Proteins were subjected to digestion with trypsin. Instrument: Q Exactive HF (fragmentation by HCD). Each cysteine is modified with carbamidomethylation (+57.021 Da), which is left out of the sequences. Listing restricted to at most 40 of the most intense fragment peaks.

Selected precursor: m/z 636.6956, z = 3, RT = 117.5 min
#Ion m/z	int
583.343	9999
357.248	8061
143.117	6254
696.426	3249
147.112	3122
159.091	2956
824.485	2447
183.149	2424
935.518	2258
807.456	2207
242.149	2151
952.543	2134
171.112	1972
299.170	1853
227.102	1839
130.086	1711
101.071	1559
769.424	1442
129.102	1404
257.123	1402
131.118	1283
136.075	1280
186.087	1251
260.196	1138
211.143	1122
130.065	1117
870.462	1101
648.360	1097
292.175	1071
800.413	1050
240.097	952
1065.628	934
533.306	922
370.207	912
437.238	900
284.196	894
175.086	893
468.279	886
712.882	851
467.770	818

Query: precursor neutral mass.
Result 1907.065 Da; calc: (m/z − 1.00728) × 3.

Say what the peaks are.
147.112 y_1 +K, 260.196 y_2 +I, 357.248 y_3 +P, 583.343 y_5 +PE, 292.175 y_5++, 696.426 y_6 +L, 824.485 y_7 +Q, 952.543 y_8 +Q, 1065.628 y_9 +L, 171.112 b_2 +GL, 284.196 b_3 +L, 129.102 y_1-H2O, 130.086 y_1-NH3, 468.279 y_4-H2O, 807.456 y_7-NH3, 935.518 y_8-NH3, 467.770 y_8-H2O++, 143.117 a_2, 183.149 int. LP-CO, 186.087 int. GQ, 211.143 int. LP, 227.102 int. PE, 242.149 int. LQ, 257.123 int. QQ, 299.170 int. LGQ, 370.207 int. LQQ, 437.238 int. LPEP, 101.071 Q immonium

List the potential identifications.
GLLGQATTTLQQLPEPIK, probability 99%

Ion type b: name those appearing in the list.
b2 and b3.

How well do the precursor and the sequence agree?
The calculated value is m/z 636.6982, and the resulting error is -4.1 ppm.